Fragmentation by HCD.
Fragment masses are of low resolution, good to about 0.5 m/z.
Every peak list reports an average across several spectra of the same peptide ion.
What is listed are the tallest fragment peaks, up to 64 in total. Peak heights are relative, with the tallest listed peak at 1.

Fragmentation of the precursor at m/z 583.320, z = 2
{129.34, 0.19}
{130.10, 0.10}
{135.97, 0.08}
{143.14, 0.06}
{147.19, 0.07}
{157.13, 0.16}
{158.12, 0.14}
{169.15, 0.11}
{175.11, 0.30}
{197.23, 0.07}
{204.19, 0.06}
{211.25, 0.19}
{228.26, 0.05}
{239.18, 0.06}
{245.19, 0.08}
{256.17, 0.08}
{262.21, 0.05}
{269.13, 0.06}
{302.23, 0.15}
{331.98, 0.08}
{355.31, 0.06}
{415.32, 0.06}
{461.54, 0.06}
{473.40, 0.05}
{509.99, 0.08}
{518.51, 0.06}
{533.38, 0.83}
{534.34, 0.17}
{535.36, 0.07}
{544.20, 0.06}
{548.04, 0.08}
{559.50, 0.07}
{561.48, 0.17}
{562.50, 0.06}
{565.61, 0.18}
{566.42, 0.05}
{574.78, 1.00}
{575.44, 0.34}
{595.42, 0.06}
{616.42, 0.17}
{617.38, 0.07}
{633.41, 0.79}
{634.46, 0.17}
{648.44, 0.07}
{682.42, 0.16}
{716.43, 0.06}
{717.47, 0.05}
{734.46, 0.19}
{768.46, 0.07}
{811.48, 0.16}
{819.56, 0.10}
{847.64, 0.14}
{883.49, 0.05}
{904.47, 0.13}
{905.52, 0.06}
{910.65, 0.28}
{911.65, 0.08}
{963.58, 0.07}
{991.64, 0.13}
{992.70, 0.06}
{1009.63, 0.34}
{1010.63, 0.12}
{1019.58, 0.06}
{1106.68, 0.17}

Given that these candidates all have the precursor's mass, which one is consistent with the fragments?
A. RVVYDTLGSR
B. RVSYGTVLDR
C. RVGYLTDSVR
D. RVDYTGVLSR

Select A (RVVYDTLGSR).

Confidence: 0.99
Annotated peaks: 175.11 is y1 | 262.21 is y2 | 533.38 is y5 | 648.44 is y6 | 811.48 is y7 | 910.65 is y8 | 1009.63 is y9 | 256.17 is b2 | 355.31 is b3 | 518.51 is b4 | 633.41 is b5 | 734.46 is b6 | 847.64 is b7 | 904.47 is b8 | 991.64 is b9 | 157.13 is y1-H2O | 245.19 is y2-NH3 | 302.23 is y3-NH3 | 415.32 is y4-NH3 | 239.18 is b2-NH3 | 616.42 is b5-NH3 | 716.43 is b6-H2O | 228.26 is a2 | 819.56 is a7 | 963.58 is a9 | 574.78 is parent-H2O²⁺ | 534.34 is y5 M+1 | 617.38 is b5-NH3 M+1 | 634.46 is b5 M+1 | 905.52 is b8 M+1 | 911.65 is y8 M+1 | 992.70 is b9 M+1 | 1010.63 is y9 M+1